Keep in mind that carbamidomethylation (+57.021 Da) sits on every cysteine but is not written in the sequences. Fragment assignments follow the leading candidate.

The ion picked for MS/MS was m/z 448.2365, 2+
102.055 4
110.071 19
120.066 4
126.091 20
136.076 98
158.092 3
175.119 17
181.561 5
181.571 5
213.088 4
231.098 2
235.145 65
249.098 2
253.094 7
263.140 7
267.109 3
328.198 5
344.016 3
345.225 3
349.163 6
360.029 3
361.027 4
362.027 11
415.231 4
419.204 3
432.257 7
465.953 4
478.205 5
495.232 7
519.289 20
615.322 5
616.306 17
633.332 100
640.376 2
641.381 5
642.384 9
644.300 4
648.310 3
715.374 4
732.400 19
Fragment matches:
175.119  y1 +R
345.225  y2 +K(+42.01)
432.257  y3 +S
519.289  y4 +S
633.332  y5 +N
732.400  y6 +V
263.140  b2 +YV
158.092  y1-17
328.198  y2-17
415.231  y3-17
615.322  y5-18
616.306  y5-17
715.374  y6-17
235.145  a2
126.091  Imm-K(ac)-17
136.076  Imm-Y
Best hit: YVNSSK(+42.01)R - almost certain, 99%
PTMs: acetylation on K6
Chemical formula: C38H62N12O13
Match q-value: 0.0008
Organism: Saccharomyces cerevisiae
Neutral mass: 894.458 Da
Residues the ladder does not order: none

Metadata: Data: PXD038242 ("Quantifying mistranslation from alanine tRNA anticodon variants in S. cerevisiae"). Derived from Saccharomyces cerevisiae. The proteins were cleaved with trypsin. How were the spectra acquired? On Orbitrap Eclipse, using HCD.